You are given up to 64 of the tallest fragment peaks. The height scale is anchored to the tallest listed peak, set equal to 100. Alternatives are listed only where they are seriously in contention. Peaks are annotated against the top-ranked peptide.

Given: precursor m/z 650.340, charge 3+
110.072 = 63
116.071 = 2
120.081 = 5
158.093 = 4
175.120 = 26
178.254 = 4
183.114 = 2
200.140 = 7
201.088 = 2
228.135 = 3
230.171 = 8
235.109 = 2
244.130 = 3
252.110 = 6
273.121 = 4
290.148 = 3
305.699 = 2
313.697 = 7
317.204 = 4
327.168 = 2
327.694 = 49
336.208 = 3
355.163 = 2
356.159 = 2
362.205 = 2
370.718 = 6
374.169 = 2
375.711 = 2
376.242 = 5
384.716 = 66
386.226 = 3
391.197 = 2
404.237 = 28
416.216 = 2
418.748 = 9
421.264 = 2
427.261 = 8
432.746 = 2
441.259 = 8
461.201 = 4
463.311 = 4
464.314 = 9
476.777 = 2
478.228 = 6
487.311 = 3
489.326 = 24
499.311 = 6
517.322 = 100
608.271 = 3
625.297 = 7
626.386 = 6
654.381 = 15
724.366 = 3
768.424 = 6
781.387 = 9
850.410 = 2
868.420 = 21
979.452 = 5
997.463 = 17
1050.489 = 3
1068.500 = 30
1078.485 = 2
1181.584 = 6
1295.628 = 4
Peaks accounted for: 175.120 y1 +R; 290.148 y2 +D; 391.197 y3 +T; 478.228 y4 +S; 625.297 y5 +F; 724.366 y6 +V; 781.387 y7 +G; 868.420 y8 +S; 997.463 y9 +E; 1068.500 y10 +A; 1181.584 y11 +I; 1295.628 y12 +N; 317.204 b1 +[TMT6plex]-S; 404.237 b2 +S; 517.322 b3 +L; 654.381 b4 +H; 327.694 b4^2; 768.424 b5 +N; 384.716 b5^2; 441.259 b6^2 +I; 476.777 b7^2 +A; 158.093 y1-NH3; 273.121 y2-NH3; 374.169 y3-NH3; 461.201 y4-NH3; 608.271 y5-NH3; 850.410 y8-H2O; 979.452 y9-H2O; 1050.489 y10-H2O; 386.226 b2-H2O; 499.311 b3-H2O; 375.711 b5-H2O^2; 432.746 b6-NH3^2; 376.242 a2; 489.326 a3; 626.386 a4; 200.140 internal NI-CO; 201.088 internal AE; 228.135 internal NI; 235.109 internal FS; 244.130 internal SGV; 252.110 internal HN; 110.072 immonium H; 120.081 immonium F; 230.171 whole tag
Shortlist:
1) [TMT6plex]-SSLHNIAESGVFSTDR (99%)
PTMs: a TMT 6/10/11-plex tag on the N-terminus; Molecular formula: C80[13C]4H134N23[15N]O29; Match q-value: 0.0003; Source protein: Alpha-1,4 glucan phosphorylase (Dhaf_3199, B8G1G6); Residues: 778-793

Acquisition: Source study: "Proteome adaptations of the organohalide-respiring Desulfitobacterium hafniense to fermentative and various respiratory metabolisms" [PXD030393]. The sample analysed here came from Desulfitobacterium hafniense DCB-2. Experimental condition: strain: DCB-2; material: cells; extract: OFF-Gel peptide fraction; fraction: 05. Digestion was done with trypsin. The fragmentation method was HCD, and the measurements were made on Orbitrap Fusion Lumos.